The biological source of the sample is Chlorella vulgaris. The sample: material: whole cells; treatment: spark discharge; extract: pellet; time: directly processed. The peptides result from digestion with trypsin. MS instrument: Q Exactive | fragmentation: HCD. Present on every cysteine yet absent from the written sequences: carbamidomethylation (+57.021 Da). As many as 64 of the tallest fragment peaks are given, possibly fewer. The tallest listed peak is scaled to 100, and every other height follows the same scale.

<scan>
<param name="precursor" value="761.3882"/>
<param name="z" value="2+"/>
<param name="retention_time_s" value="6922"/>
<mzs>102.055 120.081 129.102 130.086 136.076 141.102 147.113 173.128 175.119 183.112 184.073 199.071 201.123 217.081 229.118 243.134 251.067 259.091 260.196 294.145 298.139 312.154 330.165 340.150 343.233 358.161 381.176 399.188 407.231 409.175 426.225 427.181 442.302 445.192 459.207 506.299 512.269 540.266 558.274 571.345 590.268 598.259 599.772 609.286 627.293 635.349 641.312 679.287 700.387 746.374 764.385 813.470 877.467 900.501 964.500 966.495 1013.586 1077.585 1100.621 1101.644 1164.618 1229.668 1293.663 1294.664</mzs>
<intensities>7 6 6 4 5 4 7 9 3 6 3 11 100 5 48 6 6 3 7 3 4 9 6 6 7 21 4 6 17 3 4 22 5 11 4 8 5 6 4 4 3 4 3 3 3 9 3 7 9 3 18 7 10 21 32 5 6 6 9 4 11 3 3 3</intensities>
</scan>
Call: DLESLSIEEVM[+15.9949]LK
Certainty: 0.99
Modified residues: oxidation on M11 | Monoisotopic mass: 1520.7644 Da | Error: -1.7 ppm | Matched intensity: 80% | Backbone bonds with an ion: 10 of 12 | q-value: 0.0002 | Protein match: superoxide dismutase (D9Q98_001552, A0A9D4TV03) | Position in protein: 48-60
Ions assigned:
201.12  a2
229.12  b2
964.50  y8
427.18  b4-H2O
900.50  y8-CH4SO
358.16  b3
764.39  y6
407.23  y3
199.07  int(ES-H2O)
1164.62  y10
445.19  b4
877.47  y7
1100.62  y10-CH4SO
700.39  y6-CH4SO
506.30  y4
813.47  y7-CH4SO
343.23  y3-CH4SO
147.11  y1
260.20  y2
102.06  Imm-E
1077.59  y9
540.27  b5-H2O
129.10  y1-H2O
243.13  int(LE)
340.15  b3-H2O
330.17  a3
1013.59  y9-CH4SO
217.08  int(ES)
442.30  y4-CH4SO
459.21  int(SIEE)
558.27  b5
130.09  y1-NH3
571.35  y5-CH4SO
746.37  y6-H2O
627.29  b6-H2O
1294.66  y11 M+1
1293.66  y11
259.09  int(EE)
1229.67  y11-CH4SO